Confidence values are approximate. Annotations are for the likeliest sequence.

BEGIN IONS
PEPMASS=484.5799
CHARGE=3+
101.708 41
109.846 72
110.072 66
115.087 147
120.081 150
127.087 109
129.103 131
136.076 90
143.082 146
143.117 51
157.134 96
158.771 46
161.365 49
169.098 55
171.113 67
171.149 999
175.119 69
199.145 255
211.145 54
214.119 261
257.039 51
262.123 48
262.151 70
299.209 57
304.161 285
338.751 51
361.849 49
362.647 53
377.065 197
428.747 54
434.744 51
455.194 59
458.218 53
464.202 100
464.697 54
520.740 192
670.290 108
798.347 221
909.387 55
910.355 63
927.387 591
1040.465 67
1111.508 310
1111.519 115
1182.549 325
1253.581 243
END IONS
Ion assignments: 175.119 -> y(1)+ +R, 304.161 -> y(2)+ +E, 670.290 -> y(5)+ +NHD, 798.347 -> y(6)+ +Q, 927.387 -> y(7)+ +E, 464.202 -> y(7)++, 1040.465 -> y(8)+ +I, 520.740 -> y(8)++, 1111.508 -> y(9)+ +A, 1182.549 -> y(10)+ +A, 1253.581 -> y(11)+ +A, 199.145 -> b(2)+ +VV, 909.387 -> y(7)-H2O+, 910.355 -> y(7)-NH3+, 455.194 -> y(7)-H2O++, 171.149 -> a(2)+, 115.087 -> internal AA-CO, 143.082 -> internal AA, 143.117 -> internal VA-CO, 171.113 -> internal VA, 214.119 -> internal AAA, 110.072 -> Imm-H
Best hit: VVAAAIEQNHDER (99%)
Formula: C60H98N20O22; Calculated mass: 1450.7165 Da; Share of listed intensity explained: 72%; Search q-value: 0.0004; Measured neutral mass: 1450.718 Da

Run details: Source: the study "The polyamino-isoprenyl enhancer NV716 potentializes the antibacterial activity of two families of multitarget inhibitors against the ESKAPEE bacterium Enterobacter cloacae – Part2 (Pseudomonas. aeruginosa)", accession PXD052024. This one is from Pseudomonas aeruginosa BWHPSA046. The sample: strain: PAO1; material: total cell lysate; extract: streptavidin enrichment of desthiobiotin-clicked proteins. Digestion: trypsin. For these measurements the instrument was Q Exactive Plus. These are deconvoluted peaks, so an ion of higher charge, the precursor included, can appear at its 1+ m/z.